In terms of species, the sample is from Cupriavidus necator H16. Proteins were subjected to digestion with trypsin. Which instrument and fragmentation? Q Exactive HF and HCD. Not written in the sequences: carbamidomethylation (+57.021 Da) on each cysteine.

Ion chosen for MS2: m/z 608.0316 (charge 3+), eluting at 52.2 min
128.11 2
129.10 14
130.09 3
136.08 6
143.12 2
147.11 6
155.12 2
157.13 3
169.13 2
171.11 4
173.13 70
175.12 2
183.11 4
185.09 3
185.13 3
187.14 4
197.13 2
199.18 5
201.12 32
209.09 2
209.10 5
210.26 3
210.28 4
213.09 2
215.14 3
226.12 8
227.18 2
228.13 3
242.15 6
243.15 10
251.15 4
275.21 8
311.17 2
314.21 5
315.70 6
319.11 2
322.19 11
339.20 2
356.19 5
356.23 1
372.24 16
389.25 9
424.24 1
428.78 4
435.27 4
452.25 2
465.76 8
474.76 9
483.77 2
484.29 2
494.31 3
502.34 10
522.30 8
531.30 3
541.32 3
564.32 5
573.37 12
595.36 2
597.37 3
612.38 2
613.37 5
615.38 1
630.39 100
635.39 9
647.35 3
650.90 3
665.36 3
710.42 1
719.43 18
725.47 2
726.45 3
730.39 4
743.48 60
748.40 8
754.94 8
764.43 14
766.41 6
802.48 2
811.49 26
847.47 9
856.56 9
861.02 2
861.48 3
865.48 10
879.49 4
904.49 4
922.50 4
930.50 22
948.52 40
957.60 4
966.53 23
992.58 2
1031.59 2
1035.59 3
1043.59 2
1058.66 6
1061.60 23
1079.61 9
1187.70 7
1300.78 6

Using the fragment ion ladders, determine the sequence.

The precursor at m/z 608.0316, charge 3+, has a neutral mass of 1821.073 Da.

y ions: C-terminus first, starting mass water plus a proton (19.018):
y1 147.11: +128.09 = K
y2 275.21: +128.10 = K
y3 389.25: +114.04 = N
y4 502.34: +113.09 = L/I
y5 573.37: +71.03 = A
y6 630.39: +57.02 = G
y7 743.48: +113.09 = L/I
y8 856.56: +113.08 = L/I
y9 957.60: +101.04 = T
y10 1058.66: +101.06 = T
y11 1187.70: +129.04 = E
y12 1300.78: +113.08 = L/I
Step from the last y ion to MH+: 521.30 = a gap, left open

b ladder as read from the N-terminus, with a proton (1.007) as the base:
b2 201.12: +200.11 = possibly L/I + S, or T + V
b3 314.21: +113.09 = L/I
b5 522.30: +208.09 = possibly A + H
b6 635.39: +113.09 = L/I
b7 764.43: +129.04 = E
b8 865.48: +101.05 = T
b9 966.53: +101.05 = T
b10 1079.61: +113.08 = L/I

So far the sequence reads <gap 200.11>L<gap 208.09>LETTLLGALNKK, with masses in place of the unread parts. I and L are not distinguished.

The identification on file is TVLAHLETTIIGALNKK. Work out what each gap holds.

TV weighs 200.116, for the gap of 200.11.
AH weighs 208.096, for the gap of 208.09.
Its calculated mass is 1821.072 Da, and the precursor gives 1821.073.

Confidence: 99%
Annotation: 630.39 [y6]; 173.13 [a2]; 743.48 [y7]; 948.52 [b9-H2O]; 201.12 [b2]; 811.49 [y15++]; 966.53 [b9]; 1061.60 [b10-H2O]; 719.43 [y13++]; 372.24 [y7++]; 129.10 [y1-H2O]; 764.43 [b7]; 573.37 [y5]; 322.19 [internal LAH]; 865.48 [b8]; 243.15 [internal NK]; 502.34 [y4]; 856.56 [y8]; 474.76 [b9-H2O++]; 635.39 [b6]; 389.25 [y3]; 847.47 [b8-H2O]; 1079.61 [b10]; 754.94 [y14++]; 275.21 [y2]; 522.30 [b5]; 1187.70 [y11]; 1300.78 [y12]; 315.70 [y6++]; 147.11 [y1]; 1058.66 [y10]; 242.15 [internal IGA]; 314.21 [b3]; 199.18 [internal II-CO]; 209.10 [internal AH]; 356.19 [internal GALN]; 613.37 [y6-NH3]; 251.15 [internal HL]; 187.14 [internal TI-CO]; 183.11 [b2-H2O]; 428.78 [y8++]; 435.27 [internal LAHL]; 957.60 [y9]; 171.11 [internal IG]; 157.13 [internal LA-CO]; 228.13 [internal LN]; 726.45 [y7-NH3]; 215.14 [internal TI]; 130.09 [y1-NH3]; 531.30 [b10-H2O++]; 494.31 [a5]; 185.13 [internal LA]; 650.90 [y12++]; 483.77 [b9++]; 861.02 [y16++]; 802.48 [y15-H2O++]; 197.13 [internal TI-H2O]; 227.18 [internal II]; 143.12 [internal IG-CO]; 710.42 [y13-H2O++]; 356.23 [internal LNK]; 424.24 [b8-H2O++]